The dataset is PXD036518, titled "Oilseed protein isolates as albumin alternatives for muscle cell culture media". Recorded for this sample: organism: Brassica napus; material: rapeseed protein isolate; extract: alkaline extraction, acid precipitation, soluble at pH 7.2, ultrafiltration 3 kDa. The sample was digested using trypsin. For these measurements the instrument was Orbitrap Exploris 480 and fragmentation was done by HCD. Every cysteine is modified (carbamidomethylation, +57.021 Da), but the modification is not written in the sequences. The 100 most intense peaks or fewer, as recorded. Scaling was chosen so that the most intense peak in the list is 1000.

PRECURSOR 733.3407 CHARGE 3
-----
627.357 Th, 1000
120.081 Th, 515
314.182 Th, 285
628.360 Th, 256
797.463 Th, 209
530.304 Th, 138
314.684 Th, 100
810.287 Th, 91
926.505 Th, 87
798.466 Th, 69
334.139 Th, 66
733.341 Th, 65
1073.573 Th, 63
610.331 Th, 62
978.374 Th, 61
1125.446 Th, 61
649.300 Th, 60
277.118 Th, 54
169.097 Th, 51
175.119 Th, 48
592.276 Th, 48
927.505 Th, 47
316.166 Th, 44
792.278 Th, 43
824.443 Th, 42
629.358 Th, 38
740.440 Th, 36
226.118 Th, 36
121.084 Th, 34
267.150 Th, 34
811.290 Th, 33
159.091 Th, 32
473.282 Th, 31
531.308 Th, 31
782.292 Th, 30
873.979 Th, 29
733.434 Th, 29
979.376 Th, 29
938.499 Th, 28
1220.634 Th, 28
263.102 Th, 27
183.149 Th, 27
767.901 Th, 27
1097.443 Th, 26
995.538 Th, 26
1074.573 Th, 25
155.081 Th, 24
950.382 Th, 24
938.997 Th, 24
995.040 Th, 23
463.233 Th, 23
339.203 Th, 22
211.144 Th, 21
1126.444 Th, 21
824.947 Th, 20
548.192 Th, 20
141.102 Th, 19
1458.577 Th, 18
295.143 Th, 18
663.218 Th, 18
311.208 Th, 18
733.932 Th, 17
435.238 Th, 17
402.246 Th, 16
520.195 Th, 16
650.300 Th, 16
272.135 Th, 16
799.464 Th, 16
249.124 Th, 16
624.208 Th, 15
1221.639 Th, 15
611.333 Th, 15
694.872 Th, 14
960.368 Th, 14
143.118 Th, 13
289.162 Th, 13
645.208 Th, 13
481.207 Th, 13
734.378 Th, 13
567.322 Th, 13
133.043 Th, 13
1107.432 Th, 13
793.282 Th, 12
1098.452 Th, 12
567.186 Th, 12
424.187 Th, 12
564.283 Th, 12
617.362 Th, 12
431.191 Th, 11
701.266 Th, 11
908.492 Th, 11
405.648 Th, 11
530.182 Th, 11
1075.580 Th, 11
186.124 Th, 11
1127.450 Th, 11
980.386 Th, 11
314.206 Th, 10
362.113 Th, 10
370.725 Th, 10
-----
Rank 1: FDSGCGWPAFFEGLPGAINR
Match confidence: secure, 99%
Mods: only the fixed ones
Precursor error: -2.2 ppm
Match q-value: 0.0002
Stretches of unproven order: F1-D2, S3-C5, P8-A9
Peak annotations: 120.081 immonium F, 121.084 immonium F 13C, 133.043 immonium C(cam), 141.102 internal PA-28, 155.081 internal PG, 159.091 immonium W, 169.097 internal PA, 175.119 y1, 183.149 internal LP-28, 211.144 internal LP, 226.118 internal PGA, 249.124 internal FE-28, 263.102 b2, 267.150 internal FF-28, 272.135 y2-17, 277.118 internal FE, 289.162 y2, 295.143 internal FF, 314.182 y6^2, 314.684 y6^2 13C, 316.166 internal PAF, 334.139 internal FEG, 339.203 internal LPGA, 362.113 internal SGCG, 370.725 y7^2, 402.246 y3, 424.187 internal FFE, 463.233 internal PAFF, 473.282 y4, 481.207 internal FFEG, 530.304 y5, 531.308 y5 13C, 567.186 b5, 592.276 internal PAFFE, 610.331 y6-17, 611.333 y6-17 13C, 624.208 b6, 627.357 y6, 628.360 y6 13C, 629.358 y6 13C2, 649.300 internal PAFFEG, 650.300 internal PAFFEG 13C, 694.872 y13^2, 733.341 p^3, 740.440 y7, 782.292 a7, 792.278 b7-18, 793.282 b7-18 13C, 797.463 y8, 798.466 y8 13C, 799.464 y8 13C2, 810.287 b7, 811.290 b7 13C, 908.492 y9-18, 926.505 y9, 927.505 y9 13C, 950.382 a9, 960.368 b9-18, 978.374 b9, 979.376 b9 13C, 980.386 b9 13C2, 1073.573 y10, 1074.573 y10 13C, 1075.580 y10 13C2, 1097.443 a10, 1098.452 a10 13C, 1107.432 b10-18, 1125.446 b10, 1126.444 b10 13C, 1127.450 b10 13C2, 1220.634 y11, 1221.639 y11 13C, 1458.577 b13